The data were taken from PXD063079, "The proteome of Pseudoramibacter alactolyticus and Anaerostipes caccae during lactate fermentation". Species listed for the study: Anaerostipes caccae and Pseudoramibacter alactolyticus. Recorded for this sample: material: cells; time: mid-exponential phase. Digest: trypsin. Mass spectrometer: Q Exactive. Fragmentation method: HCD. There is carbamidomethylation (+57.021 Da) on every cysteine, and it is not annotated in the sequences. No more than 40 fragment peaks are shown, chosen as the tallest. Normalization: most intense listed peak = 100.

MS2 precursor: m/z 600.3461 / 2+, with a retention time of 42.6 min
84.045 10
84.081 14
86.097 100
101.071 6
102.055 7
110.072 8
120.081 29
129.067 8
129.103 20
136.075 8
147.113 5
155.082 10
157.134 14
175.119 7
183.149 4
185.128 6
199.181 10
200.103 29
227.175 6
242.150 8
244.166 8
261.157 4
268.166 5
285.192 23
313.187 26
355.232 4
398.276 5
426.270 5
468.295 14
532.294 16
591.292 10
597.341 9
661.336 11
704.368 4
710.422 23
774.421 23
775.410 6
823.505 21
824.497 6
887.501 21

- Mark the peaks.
  175.119 (y1) | 532.294 (y4) | 661.336 (y5) | 774.421 (y6) | 887.501 (y7) | 129.067 (b2) | 200.103 (b3) | 313.187 (b4) | 426.270 (b5) | 468.295 (y4-CH4SO) | 710.422 (y6-CH4SO) | 823.505 (y7-CH4SO) | 101.071 (a2) | 285.192 (a4) | 398.276 (a5) | 157.134 (internal-AI-CO) | 185.128 (internal-AI) | 199.181 (internal-II-CO) | 227.175 (internal-II) | 242.150 (internal-GAI) | 355.232 (internal-GAII) | 84.045 (imm E-H2O) | 86.097 (imm L/I) | 102.055 (imm E)

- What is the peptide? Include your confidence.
  AGAIILEPIM(ox)R (very strong)

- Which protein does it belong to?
  Elongation factor G (fusA, B0MHE9, Anaerostipes caccae), residues 593 to 603.